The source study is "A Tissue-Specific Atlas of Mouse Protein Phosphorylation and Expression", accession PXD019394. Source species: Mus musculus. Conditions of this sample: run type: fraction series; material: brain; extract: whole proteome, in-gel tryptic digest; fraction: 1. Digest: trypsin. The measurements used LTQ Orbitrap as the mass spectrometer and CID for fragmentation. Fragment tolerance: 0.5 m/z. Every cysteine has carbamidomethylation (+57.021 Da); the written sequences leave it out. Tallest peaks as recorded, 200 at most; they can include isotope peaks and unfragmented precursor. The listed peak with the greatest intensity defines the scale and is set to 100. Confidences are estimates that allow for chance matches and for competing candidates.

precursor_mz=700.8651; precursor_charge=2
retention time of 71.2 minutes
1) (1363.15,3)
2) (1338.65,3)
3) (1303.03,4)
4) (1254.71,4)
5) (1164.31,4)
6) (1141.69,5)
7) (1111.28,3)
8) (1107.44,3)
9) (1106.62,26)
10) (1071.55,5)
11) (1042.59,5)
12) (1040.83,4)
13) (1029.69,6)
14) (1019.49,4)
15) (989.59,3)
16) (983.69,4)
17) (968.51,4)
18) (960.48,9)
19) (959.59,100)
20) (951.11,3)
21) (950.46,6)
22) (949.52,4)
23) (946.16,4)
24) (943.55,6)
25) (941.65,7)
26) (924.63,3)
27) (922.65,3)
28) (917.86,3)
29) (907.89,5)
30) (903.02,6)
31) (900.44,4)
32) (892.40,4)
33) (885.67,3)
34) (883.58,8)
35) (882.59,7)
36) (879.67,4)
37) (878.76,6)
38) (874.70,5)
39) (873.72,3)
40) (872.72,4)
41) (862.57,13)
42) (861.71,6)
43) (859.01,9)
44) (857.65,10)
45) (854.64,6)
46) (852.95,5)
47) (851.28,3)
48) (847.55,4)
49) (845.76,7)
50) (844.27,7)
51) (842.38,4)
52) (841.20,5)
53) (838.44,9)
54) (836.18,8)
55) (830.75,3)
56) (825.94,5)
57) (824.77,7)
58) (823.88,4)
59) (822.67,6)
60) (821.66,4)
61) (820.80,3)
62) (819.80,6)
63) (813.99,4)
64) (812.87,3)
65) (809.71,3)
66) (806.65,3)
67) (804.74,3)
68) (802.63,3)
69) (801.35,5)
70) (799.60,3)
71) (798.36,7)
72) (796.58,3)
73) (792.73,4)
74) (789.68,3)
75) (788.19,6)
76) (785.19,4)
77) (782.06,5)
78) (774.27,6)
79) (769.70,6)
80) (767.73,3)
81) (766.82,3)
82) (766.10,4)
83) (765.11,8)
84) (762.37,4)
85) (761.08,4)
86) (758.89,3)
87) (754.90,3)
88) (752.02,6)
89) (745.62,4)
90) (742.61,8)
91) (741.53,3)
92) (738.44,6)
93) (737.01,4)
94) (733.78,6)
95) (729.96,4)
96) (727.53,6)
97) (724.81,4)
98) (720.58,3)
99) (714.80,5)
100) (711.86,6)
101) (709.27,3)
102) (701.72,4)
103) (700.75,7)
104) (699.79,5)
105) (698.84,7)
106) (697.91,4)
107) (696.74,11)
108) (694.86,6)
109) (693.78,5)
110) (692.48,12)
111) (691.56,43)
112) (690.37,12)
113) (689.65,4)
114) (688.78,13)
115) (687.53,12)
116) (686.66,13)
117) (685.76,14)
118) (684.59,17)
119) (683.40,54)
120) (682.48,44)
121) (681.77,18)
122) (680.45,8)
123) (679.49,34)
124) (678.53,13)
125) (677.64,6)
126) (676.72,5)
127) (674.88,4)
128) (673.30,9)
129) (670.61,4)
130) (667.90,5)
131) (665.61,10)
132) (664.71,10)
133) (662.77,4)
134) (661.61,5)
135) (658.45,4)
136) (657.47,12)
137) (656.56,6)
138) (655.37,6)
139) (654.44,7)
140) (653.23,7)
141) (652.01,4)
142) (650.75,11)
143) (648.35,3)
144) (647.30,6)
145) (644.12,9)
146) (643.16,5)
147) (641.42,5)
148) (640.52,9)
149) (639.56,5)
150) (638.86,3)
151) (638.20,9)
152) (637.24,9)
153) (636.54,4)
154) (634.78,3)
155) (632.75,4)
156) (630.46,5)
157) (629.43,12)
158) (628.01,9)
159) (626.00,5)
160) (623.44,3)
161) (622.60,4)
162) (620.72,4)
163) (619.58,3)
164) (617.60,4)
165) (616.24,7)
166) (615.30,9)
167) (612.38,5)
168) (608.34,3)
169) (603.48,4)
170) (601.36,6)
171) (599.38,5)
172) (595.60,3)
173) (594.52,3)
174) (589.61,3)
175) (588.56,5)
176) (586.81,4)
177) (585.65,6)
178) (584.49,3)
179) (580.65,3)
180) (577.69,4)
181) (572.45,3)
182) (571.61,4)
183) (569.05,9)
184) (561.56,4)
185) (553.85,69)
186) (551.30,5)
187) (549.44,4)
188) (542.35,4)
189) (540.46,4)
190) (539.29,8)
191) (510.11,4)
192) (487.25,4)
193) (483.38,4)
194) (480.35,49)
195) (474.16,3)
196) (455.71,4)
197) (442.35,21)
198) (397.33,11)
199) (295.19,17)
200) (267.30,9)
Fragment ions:
267.30 → a(2)
295.19 → b(2)
442.35 → b(3)
480.35 → y(8)²⁺
539.29 → b(4)
553.85 → y(9)²⁺
691.56 → parent-H2O²⁺
862.57 → y(7)
959.59 → y(8)
960.48 → y(8) isotope
1042.59 → b(8)
1106.62 → y(9)
1107.44 → y(9) isotope
1141.69 → b(9)
1254.71 → b(10)
Leading candidate: FFFPPDYQVLK, probability 99%
Theoretical neutral mass: 1399.7176 Da; Precursor error: -1.4 ppm; Explained intensity: 25%; Backbone bonds with an ion: 6 of 10; Species: Mus musculus; Precursor neutral mass: 1399.716 Da; Residues the ladder does not order: P5-Q8